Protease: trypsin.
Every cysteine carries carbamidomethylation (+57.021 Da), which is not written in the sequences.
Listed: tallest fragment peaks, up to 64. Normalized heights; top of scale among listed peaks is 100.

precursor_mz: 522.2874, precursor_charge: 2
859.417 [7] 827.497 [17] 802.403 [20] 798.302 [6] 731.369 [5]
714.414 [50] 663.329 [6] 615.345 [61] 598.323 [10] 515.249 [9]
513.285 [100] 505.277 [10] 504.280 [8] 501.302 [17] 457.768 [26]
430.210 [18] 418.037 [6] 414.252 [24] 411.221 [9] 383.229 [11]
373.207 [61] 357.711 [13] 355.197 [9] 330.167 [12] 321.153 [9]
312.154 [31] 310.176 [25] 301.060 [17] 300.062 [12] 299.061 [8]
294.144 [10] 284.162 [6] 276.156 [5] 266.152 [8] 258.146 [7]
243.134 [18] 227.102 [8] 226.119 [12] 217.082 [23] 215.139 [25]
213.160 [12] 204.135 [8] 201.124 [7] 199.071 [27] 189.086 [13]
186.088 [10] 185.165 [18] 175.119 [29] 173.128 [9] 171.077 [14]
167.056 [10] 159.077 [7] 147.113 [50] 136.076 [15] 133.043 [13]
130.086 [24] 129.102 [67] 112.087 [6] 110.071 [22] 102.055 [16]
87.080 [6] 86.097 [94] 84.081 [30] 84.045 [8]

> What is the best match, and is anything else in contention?
ESLVNKPEK, probability 90%

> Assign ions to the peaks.
parent-H2O²⁺ at 513.285 | immonium L/I at 86.097 | y1-H2O at 129.102 | y5 at 615.345 | y3 at 373.207 | y1 at 147.113 | y6 at 714.414 | b3-H2O at 312.154 | immonium K-NH3 at 84.081 | b2-H2O at 199.071 | y8²⁺ at 457.768 | y1-NH3 at 130.086 | y7²⁺ at 414.252 | b2 at 217.082 | int(LV-CO) at 185.165 | y4 at 501.302 | y7 at 827.497 | a1 at 102.055 | a2 at 189.086 | y6²⁺ at 357.711 | b3 at 330.167 | int(LV) at 213.160 | y5-NH3 at 598.323 | b4-H2O at 411.221 | y3-H2O at 355.197 | int(SL-CO) at 173.128 | int(PE) at 227.102 | immonium E-H2O at 84.045 | int(SL) at 201.124 | y2-H2O at 258.146 | y2 at 276.156

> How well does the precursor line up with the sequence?
The calculated m/z comes out at 522.2902, for an error of -5.4 ppm.

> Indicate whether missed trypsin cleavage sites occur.
None were missed.